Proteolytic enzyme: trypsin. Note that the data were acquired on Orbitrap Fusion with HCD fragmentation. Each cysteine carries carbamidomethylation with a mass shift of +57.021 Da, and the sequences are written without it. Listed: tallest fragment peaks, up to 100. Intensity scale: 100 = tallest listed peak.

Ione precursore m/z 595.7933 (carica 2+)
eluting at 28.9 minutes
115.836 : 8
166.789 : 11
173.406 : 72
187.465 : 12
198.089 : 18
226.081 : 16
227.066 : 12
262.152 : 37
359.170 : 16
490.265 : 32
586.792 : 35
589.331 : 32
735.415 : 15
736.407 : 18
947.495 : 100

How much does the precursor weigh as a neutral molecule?
Neutral mass = 2 × (m/z − 1.00728) = 1189.572 Da.

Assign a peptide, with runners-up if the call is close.
* QDPNFVLN[Deamidated]SR (confidence 0.99)

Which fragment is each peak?
m/z 262.152: y2 +SR
m/z 490.265: y4 +LN[Deamidated]
m/z 589.331: y5 +V
m/z 736.407: y6 +F
m/z 947.495: y8 +PN
m/z 359.170: y3-H2O
m/z 226.081: b2-H2O
m/z 227.066: b2-NH3
m/z 586.792: precursor-H2O 2+

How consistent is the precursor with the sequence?
We calculate m/z 595.7937, so the error is -0.6 ppm.

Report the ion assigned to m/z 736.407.
m/z 736.407 corresponds to y6, i.e. the last 6 residues (FVLNSR), charge 1+.

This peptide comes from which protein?
3-isopropylmalate dehydratase small subunit (leuD, A0A0D8FW18), residues 48 to 57.

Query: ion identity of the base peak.
m/z 947.495 is due to y8, that is, the last 8 residues (PNFVLNSR), charge 1+.